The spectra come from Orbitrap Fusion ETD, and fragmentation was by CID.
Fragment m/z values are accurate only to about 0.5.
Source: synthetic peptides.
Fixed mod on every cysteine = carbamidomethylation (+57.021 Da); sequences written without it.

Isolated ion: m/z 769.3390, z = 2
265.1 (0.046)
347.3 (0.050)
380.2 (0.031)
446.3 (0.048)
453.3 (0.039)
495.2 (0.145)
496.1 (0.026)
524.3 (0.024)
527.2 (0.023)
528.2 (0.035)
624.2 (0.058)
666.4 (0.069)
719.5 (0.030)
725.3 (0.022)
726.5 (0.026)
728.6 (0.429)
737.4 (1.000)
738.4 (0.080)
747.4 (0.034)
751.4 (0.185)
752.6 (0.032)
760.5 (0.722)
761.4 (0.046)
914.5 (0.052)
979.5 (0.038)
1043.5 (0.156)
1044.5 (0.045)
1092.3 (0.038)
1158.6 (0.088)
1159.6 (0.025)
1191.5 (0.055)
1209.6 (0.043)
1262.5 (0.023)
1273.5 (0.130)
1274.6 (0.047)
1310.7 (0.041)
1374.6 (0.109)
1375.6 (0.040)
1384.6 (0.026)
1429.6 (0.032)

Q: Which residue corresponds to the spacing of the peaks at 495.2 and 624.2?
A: The spacing comes out at 129.0. That corresponds to glutamate (E), residue mass 129.0.

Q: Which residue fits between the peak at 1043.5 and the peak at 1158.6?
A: The step is 115.1; aspartate (D) has residue mass 115.0 and matches it.

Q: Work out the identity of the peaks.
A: 347.3 [y3 +ATR], 446.3 [y4 +V], 666.4 [y6 +GY], 914.5 [y8 +M(+15.99)T], 1043.5 [y9 +E], 1158.6 [y10 +D], 1273.5 [y11 +D], 1374.6 [y12 +T], 265.1 [b2 +(+26.02)-HT], 380.2 [b3 +D], 495.2 [b4 +D], 624.2 [b5 +E], 1092.3 [b9], 1191.5 [b10 +V], 1262.5 [b11 +A], 760.5 [precursor-H2O^2], 496.1 [b4 13C], 1044.5 [y9 13C], 1159.6 [y10 13C], 1274.6 [y11 13C], 1375.6 [y12 13C]

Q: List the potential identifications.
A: (+26.02)-HTDDEM(+15.99)TGYVATR
Certainty: strong, 85%
Other possibilities: something unlisted, very weak, 15%

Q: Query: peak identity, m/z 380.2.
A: mz=380.2; ion=b3; description=the first 3 residues (HTD), charge 1+

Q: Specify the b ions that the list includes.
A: b2, b3, b4, b5, b9, b10 and b11.

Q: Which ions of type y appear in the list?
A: y3, y4, y6, y8, y9, y10, y11 and y12.